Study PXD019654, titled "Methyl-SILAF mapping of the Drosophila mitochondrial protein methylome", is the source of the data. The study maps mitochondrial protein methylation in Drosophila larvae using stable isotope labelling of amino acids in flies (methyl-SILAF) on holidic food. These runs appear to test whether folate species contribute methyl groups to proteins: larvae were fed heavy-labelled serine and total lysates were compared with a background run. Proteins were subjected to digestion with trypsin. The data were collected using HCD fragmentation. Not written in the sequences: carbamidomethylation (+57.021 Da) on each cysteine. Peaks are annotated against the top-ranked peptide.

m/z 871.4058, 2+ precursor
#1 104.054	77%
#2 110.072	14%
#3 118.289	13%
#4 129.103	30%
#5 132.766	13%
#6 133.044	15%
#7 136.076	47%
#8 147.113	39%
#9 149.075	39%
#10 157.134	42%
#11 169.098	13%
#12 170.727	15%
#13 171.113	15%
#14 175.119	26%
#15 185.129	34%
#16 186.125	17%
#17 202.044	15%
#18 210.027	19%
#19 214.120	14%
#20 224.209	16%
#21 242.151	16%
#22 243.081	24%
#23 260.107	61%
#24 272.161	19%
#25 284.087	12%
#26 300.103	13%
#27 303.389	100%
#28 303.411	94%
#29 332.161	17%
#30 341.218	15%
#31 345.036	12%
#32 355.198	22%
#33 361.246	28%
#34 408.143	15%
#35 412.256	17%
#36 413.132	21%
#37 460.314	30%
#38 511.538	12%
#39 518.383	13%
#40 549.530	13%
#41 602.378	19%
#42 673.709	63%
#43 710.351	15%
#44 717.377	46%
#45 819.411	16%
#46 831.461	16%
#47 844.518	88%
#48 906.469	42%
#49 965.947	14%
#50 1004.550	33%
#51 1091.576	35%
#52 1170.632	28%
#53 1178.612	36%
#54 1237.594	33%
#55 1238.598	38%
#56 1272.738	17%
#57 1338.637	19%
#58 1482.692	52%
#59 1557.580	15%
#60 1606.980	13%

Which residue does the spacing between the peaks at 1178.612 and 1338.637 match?
That is a gap of 160.025, so it matches cysteine (C) with carbamidomethylation (residue mass 160.031).

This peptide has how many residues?
A total of 16 residues.

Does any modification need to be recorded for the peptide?
No, there is none to report.

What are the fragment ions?
- 844.52: y8
- 104.05: immonium M
- 260.11: b2
- 1482.69: y14
- 147.11: y1
- 1178.61: y11
- 1091.58: y10
- 1004.55: y9
- 129.10: y1-18
- 460.31: y4
- 361.25: y3
- 243.08: b2-17
- 1338.64: y12
- 133.04: immonium C(cam)
- 300.10: b3-17

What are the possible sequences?
MQGSCSSCPSSIVTLK, 99%